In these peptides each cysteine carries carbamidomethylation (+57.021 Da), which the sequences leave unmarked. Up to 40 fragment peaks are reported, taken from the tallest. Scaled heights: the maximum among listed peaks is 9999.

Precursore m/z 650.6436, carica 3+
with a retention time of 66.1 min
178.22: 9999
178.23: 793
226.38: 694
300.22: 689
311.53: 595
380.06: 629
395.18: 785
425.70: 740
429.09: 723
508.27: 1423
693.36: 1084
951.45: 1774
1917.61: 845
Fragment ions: b3 at 395.18; b4 at 508.27; y4 at 693.36; y6 at 951.45
Best hit: HAWLYQAEEEFEK[+114.0429]R
Posterior probability: 0.90
PTMs: a diglycine remnant of ubiquitin on K13 | Molecular formula: C88H124N24O27 | Monoisotopic mass: 1948.9068 Da | Error: +1.1 ppm | Intensity explained: 24% | Bonds covered: 4 of 13 | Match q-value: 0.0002 | Protein: Splicing factor ESS-2 homolog (ESS2, Q96DF8) | Location: 178-191 | Organism: Homo sapiens | Observed mass: 1948.909 Da | Stretches of unproven order: H1-W3, Y5-E8, F11-R14

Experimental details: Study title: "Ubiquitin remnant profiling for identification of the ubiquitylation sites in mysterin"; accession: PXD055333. This one is from Homo sapiens. Conditions of this sample: strain: HEK293T; material: cells; genotype: mysterin ATPase mutant (K2426A/K2775A) overexpression; extract: K-ε-GG ubiquitin remnant peptide enrichment. Proteins were subjected to digestion with trypsin. Precursors were fragmented using HCD; instrument: Orbitrap Fusion Lumos.